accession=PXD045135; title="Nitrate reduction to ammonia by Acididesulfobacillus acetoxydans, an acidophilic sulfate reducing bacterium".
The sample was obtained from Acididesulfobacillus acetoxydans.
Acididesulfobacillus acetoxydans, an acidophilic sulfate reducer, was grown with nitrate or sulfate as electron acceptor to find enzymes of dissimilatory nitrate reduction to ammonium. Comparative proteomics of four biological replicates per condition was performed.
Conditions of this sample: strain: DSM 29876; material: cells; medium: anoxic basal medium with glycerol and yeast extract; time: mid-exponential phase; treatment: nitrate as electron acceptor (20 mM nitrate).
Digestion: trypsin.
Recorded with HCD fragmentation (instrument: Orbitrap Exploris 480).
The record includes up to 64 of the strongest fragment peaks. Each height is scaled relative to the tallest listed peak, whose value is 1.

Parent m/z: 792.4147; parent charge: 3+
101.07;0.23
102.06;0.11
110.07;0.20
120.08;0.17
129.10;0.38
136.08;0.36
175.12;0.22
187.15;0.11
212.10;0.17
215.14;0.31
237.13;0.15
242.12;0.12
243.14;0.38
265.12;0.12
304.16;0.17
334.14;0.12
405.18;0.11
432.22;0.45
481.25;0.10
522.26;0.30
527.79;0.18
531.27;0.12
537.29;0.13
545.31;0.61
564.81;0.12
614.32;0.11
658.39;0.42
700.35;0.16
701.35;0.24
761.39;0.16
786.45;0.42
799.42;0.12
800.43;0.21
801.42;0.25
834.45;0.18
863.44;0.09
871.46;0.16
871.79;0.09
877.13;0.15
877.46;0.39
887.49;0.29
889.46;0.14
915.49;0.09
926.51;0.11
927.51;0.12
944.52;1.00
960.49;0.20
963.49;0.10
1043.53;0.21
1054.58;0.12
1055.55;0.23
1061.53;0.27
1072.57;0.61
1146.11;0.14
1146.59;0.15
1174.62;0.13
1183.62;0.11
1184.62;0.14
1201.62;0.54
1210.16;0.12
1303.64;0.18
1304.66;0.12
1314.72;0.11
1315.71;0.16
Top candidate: LEEKNFQATLEQGTQILQER
Certainty: 99%
Other contenders: none
Mods: none; Formula: C102H167N29O36; Calculated monoisotopic mass: 2374.2129 Da; Error: +4.0 ppm; Intensity explained: 66%; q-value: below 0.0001; Protein match: Alanine--tRNA ligase (alaS, A0A8S0WYL7); Position in protein: 351-370; Species: Acididesulfobacillus acetoxydans; Observed mass: 2374.222 Da
Peak labels: 101.07: Imm-Q; 102.06: Imm-E; 120.08: Imm-F; 175.12: y1; 215.14: a2; 243.14: b2; 304.16: y2; 432.22: y3; 522.26: b9-H2O++; 527.79: y9-H2O++; 531.27: b9++; 545.31: y4; 614.32: b5; 658.39: y5; 761.39: b6; 786.45: y6; 799.42: y14-NH3++; 887.49: y7; 889.46: b7; 926.51: y8-H2O; 927.51: y8-NH3; 944.52: y8; 960.49: b8; 963.49: b17-H2O++; 1043.53: b9-H2O; 1054.58: y9-H2O; 1055.55: y9-NH3; 1061.53: b9; 1072.57: y9; 1174.62: b10; 1183.62: y10-H2O; 1184.62: y10-NH3; 1201.62: y10; 1303.64: b11; 1314.72: y11; 1315.71: y11 isotope